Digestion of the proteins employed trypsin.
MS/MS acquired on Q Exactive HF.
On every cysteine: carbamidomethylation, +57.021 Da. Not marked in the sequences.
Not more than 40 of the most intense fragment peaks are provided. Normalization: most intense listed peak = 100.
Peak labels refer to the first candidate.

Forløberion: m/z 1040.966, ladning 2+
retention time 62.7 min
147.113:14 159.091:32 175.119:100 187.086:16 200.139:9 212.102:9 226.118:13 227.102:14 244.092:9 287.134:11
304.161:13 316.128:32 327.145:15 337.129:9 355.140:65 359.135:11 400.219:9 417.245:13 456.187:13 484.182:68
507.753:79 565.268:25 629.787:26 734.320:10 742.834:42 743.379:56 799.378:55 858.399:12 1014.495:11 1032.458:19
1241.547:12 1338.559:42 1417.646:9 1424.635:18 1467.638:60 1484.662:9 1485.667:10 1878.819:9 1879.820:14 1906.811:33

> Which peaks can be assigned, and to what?
  175.119 y1 +R
  304.161 y2 +E
  417.245 y3 +L
  858.399 y6 +DYY
  1014.495 y7 +R
  565.268 y8 2+ +D
  629.787 y9 2+ +E
  1484.662 y11 +PE
  742.834 y11 2+
  799.378 y12 2+ +I
  355.140 b3 +(pyro)-QGW
  484.182 b4 +E
  1338.559 b11
  1906.811 b15
  287.134 y2-NH3
  400.219 y3-NH3
  1241.547 y9-NH3
  1467.638 y11-NH3
  734.320 y11-NH3 2+
  337.129 b3-H2O
  327.145 a3
  456.187 a4
  1878.819 a15
  1032.458 precursor-NH3 2+
  227.102 internal PE
  316.128 internal WE
  159.091 imm. W
  1485.667 y11 13C
  1879.820 a15 13C

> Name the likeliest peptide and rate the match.
(pyro)-QGWEIPEEDRDYYLER
Est. probability: 0.99
Other candidates: none found

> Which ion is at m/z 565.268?
It is y8 2+ at m/z 565.268: the last 8 residues (DRDYYLER), charge 2+.

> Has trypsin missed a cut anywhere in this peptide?
The count is 1, after R10.